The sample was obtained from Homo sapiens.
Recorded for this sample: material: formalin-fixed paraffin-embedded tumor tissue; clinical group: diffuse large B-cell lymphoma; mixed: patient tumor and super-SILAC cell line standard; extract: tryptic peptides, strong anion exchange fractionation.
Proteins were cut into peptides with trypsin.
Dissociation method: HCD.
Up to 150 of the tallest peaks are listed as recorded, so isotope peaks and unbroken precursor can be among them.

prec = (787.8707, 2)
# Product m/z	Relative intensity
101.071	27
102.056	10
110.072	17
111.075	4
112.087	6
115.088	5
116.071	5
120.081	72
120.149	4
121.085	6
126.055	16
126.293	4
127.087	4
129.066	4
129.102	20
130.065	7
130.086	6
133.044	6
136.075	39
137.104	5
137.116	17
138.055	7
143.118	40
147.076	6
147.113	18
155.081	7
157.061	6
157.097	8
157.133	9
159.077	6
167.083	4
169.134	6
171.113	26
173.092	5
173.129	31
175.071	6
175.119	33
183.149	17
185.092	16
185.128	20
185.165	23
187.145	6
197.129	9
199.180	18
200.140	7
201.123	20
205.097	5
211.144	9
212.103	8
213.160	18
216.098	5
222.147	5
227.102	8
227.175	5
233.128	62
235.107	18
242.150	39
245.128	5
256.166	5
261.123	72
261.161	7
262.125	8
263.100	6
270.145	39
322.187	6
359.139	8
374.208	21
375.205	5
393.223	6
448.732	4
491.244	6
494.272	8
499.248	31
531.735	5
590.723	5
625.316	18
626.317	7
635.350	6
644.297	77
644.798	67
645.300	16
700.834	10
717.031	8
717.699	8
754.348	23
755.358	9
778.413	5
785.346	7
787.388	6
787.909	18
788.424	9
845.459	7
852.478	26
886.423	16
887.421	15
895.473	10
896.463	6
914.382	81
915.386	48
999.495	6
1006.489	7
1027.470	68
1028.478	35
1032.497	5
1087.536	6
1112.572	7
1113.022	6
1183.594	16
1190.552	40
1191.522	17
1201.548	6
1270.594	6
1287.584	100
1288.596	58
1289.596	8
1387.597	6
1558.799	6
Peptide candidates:
  SSLPYIC[Carbamidomethyl]EMTAFR 0.99
Modifications: carbamidomethylation on C7; Precursor error: -0.0 ppm; Bonds covered: 11 of 12; Source protein: B-cell differentiation antigen CD72 (CD72, P21854); Protein positions: 344-356; Species: Homo sapiens; Stretches of unproven order: none
Fragment matches:
175.119	y1 +R
322.187	y2 +F
393.223	y3 +A
494.272	y4 +T
625.316	y5 +M
754.348	y6 +E
914.382	y7 +C[Carbamidomethyl]
1027.470	y8 +I
1190.552	y9 +Y
1287.584	y10 +P
644.297	y10²⁺
700.834	y11²⁺ +L
175.071	b2 +SS
157.061	b2-H2O
270.145	b3-H2O
147.076	a2
374.208	internal-LPY
102.056	immonium E
112.087	immonium R-NH3
120.081	immonium F
133.044	immonium C(cam)
136.075	immonium Y
121.085	immonium F isotope
626.317	y5 isotope
644.798	y10²⁺ isotope
645.300	y10²⁺ 2nd isotope
755.358	y6 isotope
915.386	y7 isotope
1028.478	y8 isotope
1288.596	y10 isotope
1289.596	y10 2nd isotope